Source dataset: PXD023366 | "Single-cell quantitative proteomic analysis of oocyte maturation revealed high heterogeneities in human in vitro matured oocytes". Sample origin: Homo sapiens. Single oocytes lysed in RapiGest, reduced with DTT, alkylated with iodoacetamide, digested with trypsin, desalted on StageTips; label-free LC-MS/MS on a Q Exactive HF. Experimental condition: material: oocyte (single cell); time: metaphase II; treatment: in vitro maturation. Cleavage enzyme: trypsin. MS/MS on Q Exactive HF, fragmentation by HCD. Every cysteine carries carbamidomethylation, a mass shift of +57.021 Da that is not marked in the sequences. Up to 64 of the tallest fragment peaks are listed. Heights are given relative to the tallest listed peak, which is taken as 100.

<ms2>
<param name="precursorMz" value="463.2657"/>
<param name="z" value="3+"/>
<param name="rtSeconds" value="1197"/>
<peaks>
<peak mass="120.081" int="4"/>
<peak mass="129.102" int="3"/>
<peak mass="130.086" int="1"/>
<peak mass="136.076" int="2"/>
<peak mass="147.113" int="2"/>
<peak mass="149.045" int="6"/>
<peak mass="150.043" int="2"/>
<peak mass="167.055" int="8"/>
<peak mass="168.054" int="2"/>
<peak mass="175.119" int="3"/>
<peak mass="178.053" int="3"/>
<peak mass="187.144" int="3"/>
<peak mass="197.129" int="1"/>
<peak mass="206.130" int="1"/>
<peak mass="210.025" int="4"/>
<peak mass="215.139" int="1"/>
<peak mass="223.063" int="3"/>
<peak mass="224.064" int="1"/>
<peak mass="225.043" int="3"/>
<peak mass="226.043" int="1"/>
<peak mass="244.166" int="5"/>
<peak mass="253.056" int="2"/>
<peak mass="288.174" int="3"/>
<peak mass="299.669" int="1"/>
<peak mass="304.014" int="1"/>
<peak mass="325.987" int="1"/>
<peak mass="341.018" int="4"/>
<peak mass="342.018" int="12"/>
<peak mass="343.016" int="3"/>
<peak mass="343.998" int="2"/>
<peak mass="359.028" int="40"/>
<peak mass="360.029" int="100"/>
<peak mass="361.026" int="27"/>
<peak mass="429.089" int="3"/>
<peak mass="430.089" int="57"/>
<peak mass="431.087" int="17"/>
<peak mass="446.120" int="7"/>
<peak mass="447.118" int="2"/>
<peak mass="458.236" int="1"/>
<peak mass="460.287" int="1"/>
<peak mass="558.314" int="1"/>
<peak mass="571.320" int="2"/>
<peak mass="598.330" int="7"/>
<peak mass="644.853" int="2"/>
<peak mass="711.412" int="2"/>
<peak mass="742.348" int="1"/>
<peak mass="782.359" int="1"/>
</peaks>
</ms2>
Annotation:
y1 +R 175.12
y4++ +PFR 288.17
b4 458.24
b5 +L 571.32
y4-NH3 558.31
b10-H2O++ 598.33
F immonium 120.08
Candidate: RSDVLLEPFRR (prob. 0.90)
Mods: none | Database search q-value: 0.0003 | From protein: Alpha-methylacyl-CoA racemase (AMACR, Q9UHK6) | Location: 72-82 | Order not fixed by the main ion series: R1-V4, L6-E7, P8-R10